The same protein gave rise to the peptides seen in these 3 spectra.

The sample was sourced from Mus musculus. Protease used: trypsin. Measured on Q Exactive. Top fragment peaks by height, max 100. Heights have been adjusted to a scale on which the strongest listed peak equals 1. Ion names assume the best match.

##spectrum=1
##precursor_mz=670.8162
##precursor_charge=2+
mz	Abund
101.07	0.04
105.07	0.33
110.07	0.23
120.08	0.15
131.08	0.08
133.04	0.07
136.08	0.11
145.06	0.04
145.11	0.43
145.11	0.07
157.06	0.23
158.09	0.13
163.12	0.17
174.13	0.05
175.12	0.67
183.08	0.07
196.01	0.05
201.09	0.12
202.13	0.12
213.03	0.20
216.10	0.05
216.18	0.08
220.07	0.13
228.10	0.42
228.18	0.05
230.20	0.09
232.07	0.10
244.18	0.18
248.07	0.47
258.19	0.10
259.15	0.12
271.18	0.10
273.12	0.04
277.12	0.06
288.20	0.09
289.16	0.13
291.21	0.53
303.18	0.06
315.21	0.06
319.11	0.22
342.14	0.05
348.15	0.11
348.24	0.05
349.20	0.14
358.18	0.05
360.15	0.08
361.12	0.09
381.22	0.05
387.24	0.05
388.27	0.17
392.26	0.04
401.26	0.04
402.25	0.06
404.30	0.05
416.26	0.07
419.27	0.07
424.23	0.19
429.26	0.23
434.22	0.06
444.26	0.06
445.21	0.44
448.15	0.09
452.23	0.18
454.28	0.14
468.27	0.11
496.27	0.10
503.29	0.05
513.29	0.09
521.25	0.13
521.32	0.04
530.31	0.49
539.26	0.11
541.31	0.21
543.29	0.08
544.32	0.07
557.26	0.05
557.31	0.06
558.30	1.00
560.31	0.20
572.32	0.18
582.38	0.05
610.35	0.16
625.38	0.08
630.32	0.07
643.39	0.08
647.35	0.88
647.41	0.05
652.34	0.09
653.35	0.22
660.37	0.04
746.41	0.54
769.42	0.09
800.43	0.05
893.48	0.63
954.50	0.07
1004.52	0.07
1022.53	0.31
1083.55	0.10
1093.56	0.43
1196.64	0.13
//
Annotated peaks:
647.35  y6
175.12  y1
893.48  y8
746.41  y7
248.07  b2
1093.56  y10
1022.53  y9
319.11  b3
560.31  y5
120.08  immonium F
158.09  y1-NH3
220.07  a2
348.15  internal-AEF
271.18  y2-NH3
288.20  y2
448.15  b4
361.12  internal-C(cam)AE
360.15  internal-SGSQ
543.29  y5-NH3
1004.52  y9-H2O
416.26  y3
133.04  immonium C(cam)
630.32  y6-NH3
503.29  y4
273.12  internal-GSQ
101.07  immonium Q
Likeliest peptide: SC(cam)AEFVSGSQLR
Reliability: high, 99%
Runners-up: n/a

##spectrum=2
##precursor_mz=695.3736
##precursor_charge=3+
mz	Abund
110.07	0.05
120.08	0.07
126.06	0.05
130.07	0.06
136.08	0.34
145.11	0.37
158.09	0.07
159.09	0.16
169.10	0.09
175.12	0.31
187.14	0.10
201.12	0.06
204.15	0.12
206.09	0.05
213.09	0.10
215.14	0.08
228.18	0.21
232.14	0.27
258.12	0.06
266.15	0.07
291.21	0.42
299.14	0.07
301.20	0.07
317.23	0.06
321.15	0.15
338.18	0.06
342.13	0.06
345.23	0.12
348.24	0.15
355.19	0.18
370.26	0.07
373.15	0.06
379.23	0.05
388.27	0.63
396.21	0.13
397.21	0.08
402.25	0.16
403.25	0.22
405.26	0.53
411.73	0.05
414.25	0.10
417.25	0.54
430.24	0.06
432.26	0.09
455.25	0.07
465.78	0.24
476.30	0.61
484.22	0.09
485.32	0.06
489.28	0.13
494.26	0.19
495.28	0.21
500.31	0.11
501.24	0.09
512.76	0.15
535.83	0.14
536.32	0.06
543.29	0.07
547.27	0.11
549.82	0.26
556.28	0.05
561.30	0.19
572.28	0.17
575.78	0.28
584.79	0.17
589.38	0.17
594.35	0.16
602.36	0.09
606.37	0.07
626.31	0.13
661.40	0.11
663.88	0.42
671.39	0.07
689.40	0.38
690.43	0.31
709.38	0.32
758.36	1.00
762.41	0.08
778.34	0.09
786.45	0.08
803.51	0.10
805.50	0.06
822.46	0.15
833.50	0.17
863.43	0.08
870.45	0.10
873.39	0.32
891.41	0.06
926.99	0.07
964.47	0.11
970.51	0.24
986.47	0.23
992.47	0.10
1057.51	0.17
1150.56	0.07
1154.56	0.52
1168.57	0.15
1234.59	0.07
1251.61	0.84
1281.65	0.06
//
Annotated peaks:
758.36  y5
1251.61  y10
417.25  b5++
1154.56  y9
663.88  b10++
145.11  intact tag
136.08  immonium Y
873.39  y6
175.12  y1
232.14  b1
549.82  b8++
465.78  b6++
986.47  y7
494.26  internal-PPAID
561.30  b4
1057.51  y8
833.50  b5
572.28  y4
159.09  immonium W
402.25  internal-EK(itraq4)
321.15  y2-NH3
626.31  y10++
489.28  internal-SEK(itraq4)
204.15  a1
345.23  b2
870.45  y13++
414.25  b3-H2O
501.24  y3
484.22  y3-NH3
169.10  internal-PA
602.36  internal-LSEK(itraq4)
432.26  b3
762.41  y11++
397.21  internal-PAID
543.29  b4-H2O
370.26  internal-K(itraq4)P
1234.59  y10-NH3
926.99  y14++
158.09  y1-NH3
266.15  internal-PPA
606.37  b9++
338.18  y2
373.15  internal-DWA
317.23  a2
258.12  internal-WA
201.12  internal-LS
805.50  a5
379.23  internal-PPAI
Likeliest peptide: (itraq4)-SLSEK(itraq4)PPAIDWAYYR
Reliability: high, 99%
Runners-up: n/a

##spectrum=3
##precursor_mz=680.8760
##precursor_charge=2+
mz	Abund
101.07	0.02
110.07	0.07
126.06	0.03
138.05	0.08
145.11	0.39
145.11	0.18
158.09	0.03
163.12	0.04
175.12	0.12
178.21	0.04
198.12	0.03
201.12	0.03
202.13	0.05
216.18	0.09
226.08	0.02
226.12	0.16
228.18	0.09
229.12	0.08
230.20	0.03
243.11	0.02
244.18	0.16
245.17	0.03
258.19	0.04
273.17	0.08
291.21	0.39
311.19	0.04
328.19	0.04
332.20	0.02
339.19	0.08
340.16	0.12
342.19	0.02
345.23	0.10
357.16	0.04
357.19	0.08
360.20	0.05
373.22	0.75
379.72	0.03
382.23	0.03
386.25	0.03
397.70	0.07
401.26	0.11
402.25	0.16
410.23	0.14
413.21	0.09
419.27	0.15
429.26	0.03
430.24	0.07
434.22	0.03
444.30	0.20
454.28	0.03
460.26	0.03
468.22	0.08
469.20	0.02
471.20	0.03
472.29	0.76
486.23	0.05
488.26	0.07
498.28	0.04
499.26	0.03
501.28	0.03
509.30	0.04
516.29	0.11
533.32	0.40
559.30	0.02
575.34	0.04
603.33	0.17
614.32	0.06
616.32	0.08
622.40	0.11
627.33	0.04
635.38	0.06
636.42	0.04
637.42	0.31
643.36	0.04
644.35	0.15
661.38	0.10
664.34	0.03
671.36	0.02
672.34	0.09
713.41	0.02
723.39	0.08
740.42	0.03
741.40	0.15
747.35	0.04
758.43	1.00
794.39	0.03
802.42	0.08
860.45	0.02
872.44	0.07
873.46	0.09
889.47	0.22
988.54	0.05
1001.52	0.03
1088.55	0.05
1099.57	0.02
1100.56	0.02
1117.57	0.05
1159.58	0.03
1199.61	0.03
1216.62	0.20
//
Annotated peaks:
758.43  y5
472.29  b3
373.22  b2
533.32  y3
291.21  y1
145.11  intact tag
889.47  y6
444.30  a3
603.33  b4
244.18  b1
402.25  y2-NH3
226.12  internal-PQ
419.27  y2
741.40  y5-NH3
644.35  y4-NH3
340.16  internal-PQN
516.29  y3-NH3
401.26  y2-H2O
345.23  a2
661.38  y4
216.18  a1
229.12  internal-EV
468.22  internal-PQNQ
872.44  y6-NH3
988.54  y7
1117.57  y8
643.36  y4-H2O
575.34  a4
357.16  internal-MPQ
454.28  b3-H2O
379.72  y5++
201.12  internal-EV-CO
198.12  internal-PQ-CO
471.20  internal-MPQN
1100.56  y8-NH3
1099.57  y8-H2O
559.30  y8++
101.07  immonium Q
243.11  internal-QN
Likeliest peptide: (itraq4)-VEVMPQNQK(itraq4)
Reliability: high, 99%
Runners-up: n/a

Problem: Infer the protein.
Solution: ATP synthase peripheral stalk subunit d, mitochondrial (Atp5pd, Q9DCX2).

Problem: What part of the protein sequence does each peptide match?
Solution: VEVMPQNQK (17-25), SLSEKPPAIDWAYYR (44-58), SCAEFVSGSQLR (100-111).

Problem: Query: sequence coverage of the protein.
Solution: Covered: 36 of 161 residues = 22%.